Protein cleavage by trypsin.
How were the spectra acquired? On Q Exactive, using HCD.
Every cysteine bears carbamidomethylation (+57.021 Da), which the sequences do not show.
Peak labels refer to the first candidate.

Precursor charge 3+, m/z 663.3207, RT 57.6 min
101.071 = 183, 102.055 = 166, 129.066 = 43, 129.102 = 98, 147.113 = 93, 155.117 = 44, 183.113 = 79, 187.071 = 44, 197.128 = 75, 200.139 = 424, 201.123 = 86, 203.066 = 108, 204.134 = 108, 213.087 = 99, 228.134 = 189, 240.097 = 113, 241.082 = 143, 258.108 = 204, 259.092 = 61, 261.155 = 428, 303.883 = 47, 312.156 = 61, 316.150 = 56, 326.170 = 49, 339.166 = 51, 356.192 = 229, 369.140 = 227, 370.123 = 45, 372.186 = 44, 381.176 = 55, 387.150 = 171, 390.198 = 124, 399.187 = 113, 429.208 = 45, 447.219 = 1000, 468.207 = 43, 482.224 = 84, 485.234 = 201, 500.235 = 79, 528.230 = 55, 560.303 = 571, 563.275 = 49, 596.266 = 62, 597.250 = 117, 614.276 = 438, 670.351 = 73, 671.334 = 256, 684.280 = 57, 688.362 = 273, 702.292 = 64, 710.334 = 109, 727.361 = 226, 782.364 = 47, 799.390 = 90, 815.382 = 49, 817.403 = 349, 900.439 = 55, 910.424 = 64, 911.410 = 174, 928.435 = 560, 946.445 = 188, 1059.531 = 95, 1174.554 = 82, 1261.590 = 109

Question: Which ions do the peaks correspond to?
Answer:
m/z 147.113: y1 +K
m/z 204.134: y2 +G
m/z 261.155: y3 +G
m/z 390.198: y4 +E
m/z 447.219: y5 +G
m/z 560.303: y6 +L
m/z 688.362: y7 +Q
m/z 817.403: y8 +E
m/z 946.445: y9 +T[Formyl]
m/z 1059.531: y10 +L
m/z 1174.554: y11 +D
m/z 1261.590: y12 +S
m/z 228.134: b2 +NL
m/z 356.192: b3 +Q
m/z 485.234: b4 +E
m/z 614.276: b5 +E
m/z 727.361: b6 +I
m/z 129.102: y1-H2O
m/z 372.186: y4-H2O
m/z 429.208: y5-H2O
m/z 670.351: y7-H2O
m/z 671.334: y7-NH3
m/z 799.390: y8-H2O
m/z 928.435: y9-H2O
m/z 339.166: b3-NH3
m/z 468.207: b4-NH3
m/z 596.266: b5-H2O
m/z 597.250: b5-NH3
m/z 710.334: b6-NH3
m/z 911.410: b8-H2O
m/z 200.139: a2
m/z 183.113: IS-H2O internal
m/z 187.071: GE internal
m/z 201.123: IS internal
m/z 203.066: SD internal
m/z 240.097: QE-H2O internal
m/z 241.082: EE-H2O internal
m/z 258.108: QE internal
m/z 259.092: EE internal
m/z 316.150: ISD internal
m/z 369.140: QEE-H2O internal
m/z 387.150: QEE internal
m/z 500.235: LQEE internal
m/z 101.071: imm(Q)
m/z 102.055: imm(E)

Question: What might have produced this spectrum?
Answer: NLQEEISDLT[Formyl]EQLGEGGK (90%)

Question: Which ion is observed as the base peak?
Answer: m/z 447.219 represents y5, namely the last 5 residues (GEGGK), charge 1+.

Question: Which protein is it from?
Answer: Myosin-6 (MYH6, P13533), residues 1506 to 1523.

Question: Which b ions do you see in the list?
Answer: b2, b3, b4, b5 and b6.